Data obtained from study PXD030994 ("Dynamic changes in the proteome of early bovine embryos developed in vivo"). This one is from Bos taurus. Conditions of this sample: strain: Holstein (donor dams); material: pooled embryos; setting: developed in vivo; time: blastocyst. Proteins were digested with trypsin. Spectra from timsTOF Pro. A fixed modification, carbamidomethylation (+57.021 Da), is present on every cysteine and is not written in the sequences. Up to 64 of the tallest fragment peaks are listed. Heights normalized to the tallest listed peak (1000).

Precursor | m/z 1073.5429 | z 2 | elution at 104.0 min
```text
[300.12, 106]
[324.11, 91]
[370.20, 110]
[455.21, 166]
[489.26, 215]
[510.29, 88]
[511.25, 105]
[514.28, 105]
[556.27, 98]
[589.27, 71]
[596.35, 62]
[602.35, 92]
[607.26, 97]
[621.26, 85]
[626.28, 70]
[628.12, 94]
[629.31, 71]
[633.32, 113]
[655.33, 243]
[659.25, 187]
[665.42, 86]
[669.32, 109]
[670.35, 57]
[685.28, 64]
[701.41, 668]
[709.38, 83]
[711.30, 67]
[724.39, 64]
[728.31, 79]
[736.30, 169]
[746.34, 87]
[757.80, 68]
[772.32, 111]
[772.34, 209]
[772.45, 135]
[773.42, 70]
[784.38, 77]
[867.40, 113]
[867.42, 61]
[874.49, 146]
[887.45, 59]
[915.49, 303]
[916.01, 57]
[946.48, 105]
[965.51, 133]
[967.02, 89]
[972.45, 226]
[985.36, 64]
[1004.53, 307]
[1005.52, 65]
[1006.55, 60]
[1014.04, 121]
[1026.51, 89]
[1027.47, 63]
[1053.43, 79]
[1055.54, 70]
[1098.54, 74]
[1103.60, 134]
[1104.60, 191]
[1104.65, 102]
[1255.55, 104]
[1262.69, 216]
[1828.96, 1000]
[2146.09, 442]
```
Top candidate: DTTPDELLSAVMTAVLQDVK (confidence 0.99)
Modifications: none; Error: -7.6 ppm; Protein: Acetyl-CoA acyltransferase 1 (ACAA1, Q3ZC41)
Fragment annotation: y17 = 1828.96 | y6 = 701.41 | parent = 2146.09 | y9 = 1004.53 | internal-PDELLS = 655.33 | b9 = 972.45 | y4 = 489.26 | b7 = 772.34 | b6 = 659.25 | y7 = 772.45 | y10 = 1103.60 | y18^2+ = 965.51 | b8-H2O = 867.40 | b3-H2O = 300.12 | y5 = 602.35